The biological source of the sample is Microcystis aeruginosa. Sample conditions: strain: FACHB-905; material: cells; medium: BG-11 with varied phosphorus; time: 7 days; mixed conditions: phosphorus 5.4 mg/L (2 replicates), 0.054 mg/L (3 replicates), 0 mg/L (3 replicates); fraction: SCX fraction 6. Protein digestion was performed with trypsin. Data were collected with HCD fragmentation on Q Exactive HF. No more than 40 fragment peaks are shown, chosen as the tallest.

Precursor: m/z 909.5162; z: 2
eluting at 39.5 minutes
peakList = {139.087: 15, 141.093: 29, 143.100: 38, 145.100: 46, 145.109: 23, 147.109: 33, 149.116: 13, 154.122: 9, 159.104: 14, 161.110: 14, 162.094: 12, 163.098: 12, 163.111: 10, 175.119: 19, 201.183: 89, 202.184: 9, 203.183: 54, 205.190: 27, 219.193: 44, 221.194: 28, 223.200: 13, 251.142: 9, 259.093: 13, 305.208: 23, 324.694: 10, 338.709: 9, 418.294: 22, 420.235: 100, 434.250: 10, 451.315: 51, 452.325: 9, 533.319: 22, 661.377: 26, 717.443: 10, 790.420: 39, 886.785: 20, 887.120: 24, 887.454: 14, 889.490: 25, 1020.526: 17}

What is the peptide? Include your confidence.
  (+304.21)-DLQEVMFSIK(+304.21) (secure, 99%)

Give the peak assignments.
305.21 intact tag
420.24 b1+
451.32 y1+
533.32 b2+
661.38 b3+
790.42 b4+
889.49 b5+
1020.53 b6+

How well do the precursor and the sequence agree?
theoretical_mz=909.5182; error=-2.2 ppm.

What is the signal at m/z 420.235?
m/z 420.235, ion b1+, the first residue (D), charge 1+.